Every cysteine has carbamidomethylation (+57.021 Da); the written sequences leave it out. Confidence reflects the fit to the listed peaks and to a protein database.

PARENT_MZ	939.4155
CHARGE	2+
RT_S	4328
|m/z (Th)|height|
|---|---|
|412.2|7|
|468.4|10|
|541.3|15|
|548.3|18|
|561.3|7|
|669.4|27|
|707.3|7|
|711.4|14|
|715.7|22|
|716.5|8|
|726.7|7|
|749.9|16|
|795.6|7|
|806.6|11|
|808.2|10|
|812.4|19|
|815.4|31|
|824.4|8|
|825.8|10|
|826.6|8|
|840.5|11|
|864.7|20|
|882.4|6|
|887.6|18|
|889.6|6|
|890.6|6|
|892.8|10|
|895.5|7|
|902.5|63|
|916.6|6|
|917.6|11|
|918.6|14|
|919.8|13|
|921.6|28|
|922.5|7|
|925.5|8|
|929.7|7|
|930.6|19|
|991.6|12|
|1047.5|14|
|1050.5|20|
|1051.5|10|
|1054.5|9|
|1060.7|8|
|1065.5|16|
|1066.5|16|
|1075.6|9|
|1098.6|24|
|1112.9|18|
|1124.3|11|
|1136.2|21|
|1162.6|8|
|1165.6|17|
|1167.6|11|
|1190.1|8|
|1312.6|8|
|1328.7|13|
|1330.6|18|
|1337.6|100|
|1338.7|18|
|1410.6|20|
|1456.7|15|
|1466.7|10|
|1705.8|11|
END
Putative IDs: {"TFYEPGEEITYSCKPG": 0.99}
Calculated monoisotopic mass: 1876.8189 Da
Precursor error: -1.3 ppm
Share of listed intensity explained: 39%
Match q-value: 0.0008
Taxon: Homo sapiens
Observed mass: 1876.816 Da
Cleavage: one end was not made by the enzyme
Residues the ladder does not order: T1-F2, P5-E7, E8-I9, S12-K14, P15-G16
Interpreted peaks: 1337.6 (y12), 815.4 (y14^2), 669.4 (y12^2), 930.6 (p-H2O^2), 812.4 (y7), 1338.7 (y12+i), 548.3 (y5), 1330.6 (b11), 1165.6 (y10-H2O), 1066.5 (b9), 541.3 (b4), 711.4 (y6), 1705.8 (b14), 1167.6 (b10), 1466.7 (y13), 1054.5 (y9), 1312.6 (b11-H2O), 824.4 (b7), 412.2 (b3)

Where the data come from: Source organism: Homo sapiens. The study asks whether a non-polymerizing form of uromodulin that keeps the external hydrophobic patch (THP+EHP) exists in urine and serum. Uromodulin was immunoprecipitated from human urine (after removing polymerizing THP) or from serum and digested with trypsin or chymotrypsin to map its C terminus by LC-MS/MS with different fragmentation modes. Peptides were generated by digestion with trypsin. Fragmentation was carried out by CID. The fragment scans are low resolution (about ±0.5 m/z).